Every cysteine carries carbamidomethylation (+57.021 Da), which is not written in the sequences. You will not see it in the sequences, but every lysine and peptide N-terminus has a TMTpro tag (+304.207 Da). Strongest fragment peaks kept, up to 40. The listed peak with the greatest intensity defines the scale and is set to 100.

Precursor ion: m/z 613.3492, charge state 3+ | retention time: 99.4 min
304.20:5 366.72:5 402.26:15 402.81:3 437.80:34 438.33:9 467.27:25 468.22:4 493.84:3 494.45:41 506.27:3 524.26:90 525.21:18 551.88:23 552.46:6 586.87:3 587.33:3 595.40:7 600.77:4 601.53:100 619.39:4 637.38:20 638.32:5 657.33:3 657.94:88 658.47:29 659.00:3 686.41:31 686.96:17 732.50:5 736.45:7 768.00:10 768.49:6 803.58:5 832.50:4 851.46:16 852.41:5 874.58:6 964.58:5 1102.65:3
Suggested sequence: QSVLAALDVLGYER (99%)
Formula: C76[13C]7H137N19[15N]2O25; Precursor error: -0.7 ppm; Protein match: Maltose operon transcriptional repressor MalR, LacI family (KY5_2227, A0A291Q6X8); Position in protein: 43-56; Taxon: Streptomyces formicae
Assignments: b9^2 601.53; y4 524.26; b10^2 657.94; b7^2 494.45; b6^2 437.80; b11^2 686.41; y3 467.27; b8^2 551.88; y5 637.38; y4+i 525.21; y7 851.46; b5^2 402.26; b12^2 768.00; y6 736.45; b6 874.58; y2 304.20; y7+i 852.41; b5 803.58; y5+i 638.32; b4 732.50; y8 964.58; y3+i 468.22; b13^2 832.50; b8 1102.65; y4-H2O 506.27

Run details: Taxonomy: Streptomyces formicae. Recorded for this sample: material: whole-cell biomass; medium: SFM agar; time: 5 days growth. Digestion was done with trypsin. The peptide ions were fragmented by CID; the mass spectrometer was Orbitrap Eclipse. MS2 resolution: low (0.5 m/z tolerance).